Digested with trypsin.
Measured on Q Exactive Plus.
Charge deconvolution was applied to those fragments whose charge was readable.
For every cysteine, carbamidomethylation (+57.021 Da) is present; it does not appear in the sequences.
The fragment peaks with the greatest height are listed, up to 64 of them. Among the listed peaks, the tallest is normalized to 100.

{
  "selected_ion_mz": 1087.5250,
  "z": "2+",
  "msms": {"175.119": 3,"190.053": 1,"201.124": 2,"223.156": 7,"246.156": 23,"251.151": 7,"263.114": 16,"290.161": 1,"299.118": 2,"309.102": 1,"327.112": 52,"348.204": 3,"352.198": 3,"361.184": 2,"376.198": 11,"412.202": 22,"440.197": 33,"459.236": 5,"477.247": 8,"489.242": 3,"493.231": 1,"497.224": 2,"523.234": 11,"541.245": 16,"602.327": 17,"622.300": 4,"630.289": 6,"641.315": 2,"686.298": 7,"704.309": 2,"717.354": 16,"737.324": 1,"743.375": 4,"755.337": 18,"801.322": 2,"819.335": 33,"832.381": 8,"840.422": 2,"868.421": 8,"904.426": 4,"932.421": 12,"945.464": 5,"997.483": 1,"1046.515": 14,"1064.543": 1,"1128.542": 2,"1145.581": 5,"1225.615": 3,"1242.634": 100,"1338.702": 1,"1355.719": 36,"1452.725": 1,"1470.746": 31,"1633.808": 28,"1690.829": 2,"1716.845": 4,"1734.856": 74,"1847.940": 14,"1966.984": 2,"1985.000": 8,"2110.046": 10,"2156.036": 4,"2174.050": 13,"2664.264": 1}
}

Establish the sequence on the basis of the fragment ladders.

The precursor, m/z 1087.5250 with charge state 2+, has neutral mass 2173.035 Da.

y series, C-terminal residue first, counted from water plus a proton (19.018):
y1 175.119: +156.101 = R
y2 246.156: +71.037 = A
y3 361.184: +115.028 = D
y4 489.242: +128.058 = Q
y5 602.327: +113.085 = L/I
y6 717.354: +115.027 = D
y7 832.381: +115.027 = D
y8 945.464: +113.083 = L/I
y9 1046.515: +101.051 = T
y10 1145.581: +99.066 = V
y11 1242.634: +97.053 = P
y12 1355.719: +113.085 = L/I
y13 1470.746: +115.027 = D
y14 1633.808: +163.062 = Y
y15 1734.856: +101.048 = T
y16 1847.940: +113.084 = L/I
y17 1985.000: +137.060 = H
Going from the last y ion to the whole peptide (MH+): 189.04 = M(+15.99) with the terminal +42.01

Series: b; read from: N-terminus; start: a proton (1.007):
b1 190.053: +189.046 = M(+15.99) with the terminal +42.01
b2 327.112: +137.059 = H
b3 440.197: +113.085 = L/I
b4 541.245: +101.048 = T
b5 704.309: +163.064 = Y
b6 819.335: +115.026 = D
b7 932.421: +113.086 = L/I
b9 1128.542: +196.121 = perhaps P + V (order unknown)

For the matched peptide, (ac)-M(ox)HITYDLPVTIDDIQDAR, the calculated mass is 2173.036 Da. The mass differences alone cannot distinguish L from I.

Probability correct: 99%
Peak identities: 175.119 (y1); 190.053 (b1); 201.124 (internal VT); 223.156 (internal HI-CO); 246.156 (y2); 251.151 (internal HI); 263.114 (b2-CH4SO); 299.118 (a2); 309.102 (b2-H2O); 327.112 (b2); 352.198 (internal HIT); 361.184 (y3); 376.198 (b3-CH4SO); 412.202 (a3); 440.197 (b3); 477.247 (b4-CH4SO); 489.242 (y4); 493.231 (internal ITYD); 523.234 (b4-H2O); 541.245 (b4); 602.327 (y5); 641.315 (internal PVTIDD); 686.298 (b5-H2O); 704.309 (b5); 717.354 (y6); 755.337 (b6-CH4SO); 801.322 (b6-H2O); 819.335 (b6); 832.381 (y7); 868.421 (b7-CH4SO); 904.426 (a7); 932.421 (b7); 945.464 (y8); 1046.515 (y9); 1064.543 (b9-CH4SO); 1128.542 (b9); 1145.581 (y10); 1225.615 (y11-NH3); 1242.634 (y11); 1338.702 (y12-NH3); 1355.719 (y12); 1452.725 (y13-H2O); 1470.746 (y13); 1633.808 (y14); 1716.845 (y15-H2O); 1734.856 (y15); 1847.940 (y16); 1966.984 (y17-H2O); 1985.000 (y17); 2174.050 (parent)